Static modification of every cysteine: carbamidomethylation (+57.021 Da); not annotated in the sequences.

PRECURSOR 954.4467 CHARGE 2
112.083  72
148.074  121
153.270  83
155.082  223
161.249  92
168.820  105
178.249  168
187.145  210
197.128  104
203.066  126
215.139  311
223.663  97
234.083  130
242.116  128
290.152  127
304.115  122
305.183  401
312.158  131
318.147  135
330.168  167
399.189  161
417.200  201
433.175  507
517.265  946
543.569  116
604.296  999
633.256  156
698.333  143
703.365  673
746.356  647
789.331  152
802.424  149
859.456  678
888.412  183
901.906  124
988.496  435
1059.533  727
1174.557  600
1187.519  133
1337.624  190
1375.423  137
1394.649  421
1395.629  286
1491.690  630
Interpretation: LTDSPGYDAEGVVSPDGTK (0.99)
Modifications: none
Chemical formula: C81H126N20O33
Calculated monoisotopic mass: 1906.8796 Da
Intensity explained: 83%
Cleavages seen: 14 of 18
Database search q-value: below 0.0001
Taxon: Caenorhabditis elegans
Residues the ladder does not order: L1-T2, P15-D16, G17-K19
Ions assigned: 305.18 [y3], 517.27 [y5], 604.30 [y6], 703.37 [y7], 802.42 [y8], 859.46 [y9], 988.50 [y10], 1059.53 [y11], 1174.56 [y12], 1337.62 [y13], 1394.65 [y14], 1491.69 [y15], 746.36 [y15^2+], 215.14 [b2], 330.17 [b3], 417.20 [b4], 197.13 [b2-18], 312.16 [b3-18], 399.19 [b4-18], 1187.52 [b12-18], 187.15 [a2], 155.08 [internal-PG], 203.07 [internal-DS], 242.12 [internal-SPG], 304.12 [internal-TDS], 318.15 [internal-PGY], 433.18 [internal-PGYD], 633.26 [internal-PGYDAE]

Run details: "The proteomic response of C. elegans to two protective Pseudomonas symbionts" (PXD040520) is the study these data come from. Species: Caenorhabditis elegans. Recorded for this sample: material: whole body; genotype: wild type; treatment: Escherichia coli OP50 (control); time: 12 h post L4 (young adult); medium: peptone-free medium plates. Cleavage enzyme: trypsin. Tandem mass spectra were obtained on Orbitrap Fusion Lumos by means of HCD fragmentation.